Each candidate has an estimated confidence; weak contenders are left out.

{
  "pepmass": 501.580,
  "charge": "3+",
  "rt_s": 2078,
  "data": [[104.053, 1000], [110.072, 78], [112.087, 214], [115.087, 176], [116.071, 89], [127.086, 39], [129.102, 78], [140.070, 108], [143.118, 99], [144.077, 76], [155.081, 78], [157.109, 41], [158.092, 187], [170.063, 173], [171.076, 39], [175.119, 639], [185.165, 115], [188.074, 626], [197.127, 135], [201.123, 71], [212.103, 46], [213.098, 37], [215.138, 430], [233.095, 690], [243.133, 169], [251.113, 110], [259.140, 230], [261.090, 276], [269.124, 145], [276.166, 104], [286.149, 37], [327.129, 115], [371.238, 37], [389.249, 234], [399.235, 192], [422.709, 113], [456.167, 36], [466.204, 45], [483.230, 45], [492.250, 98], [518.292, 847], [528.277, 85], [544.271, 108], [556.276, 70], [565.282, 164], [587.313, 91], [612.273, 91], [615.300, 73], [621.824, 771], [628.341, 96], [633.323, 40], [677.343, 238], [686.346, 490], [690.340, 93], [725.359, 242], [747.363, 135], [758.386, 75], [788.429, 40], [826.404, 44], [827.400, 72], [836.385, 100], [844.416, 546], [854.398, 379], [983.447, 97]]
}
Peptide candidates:
1) MELERPGGN[Deamidated]EITR - firm, 99%
Calculated mass: 1501.7195 Da | Share of listed intensity explained: 71% | Cleavages seen: 11 of 12 | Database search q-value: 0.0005 | Species: Homo sapiens | Observed mass: 1501.718 Da
Explained peaks: 104.053 Imm-M | 112.087 Imm-R-NH3 | 127.086 int(PG-CO) | 155.081 int(PG) | 157.109 y1-H2O | 158.092 y1-NH3 | 175.119 y1 | 197.127 int(IT-H2O) | 212.103 int(PGG) | 215.138 int(IT) | 233.095 a2 | 243.133 int(EL) | 259.140 y2-NH3 | 261.090 b2 | 276.166 y2 | 286.149 int(ER) | 327.129 int(PGGN[Deamidated]) | 371.238 y3-H2O | 389.249 y3 | 399.235 int(LER) | 422.709 y8^2+ | 492.250 y9-NH3^2+ | 518.292 y4 | 528.277 int(ELER) | 556.276 y10-H2O^2+ | 565.282 y10^2+ | 621.824 y11^2+ | 633.323 y5 | 677.343 y12-H2O^2+ | 686.346 y12^2+ | 690.340 y6 | 747.363 y7 | 826.404 y8-H2O | 844.416 y8

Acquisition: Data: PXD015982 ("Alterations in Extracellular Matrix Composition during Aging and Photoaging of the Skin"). Species of origin: Homo sapiens. Sample details: material: skin, forearm (sun-exposed). The proteins had been digested by trypsin. Acquisition instrument: LTQ Orbitrap Velos.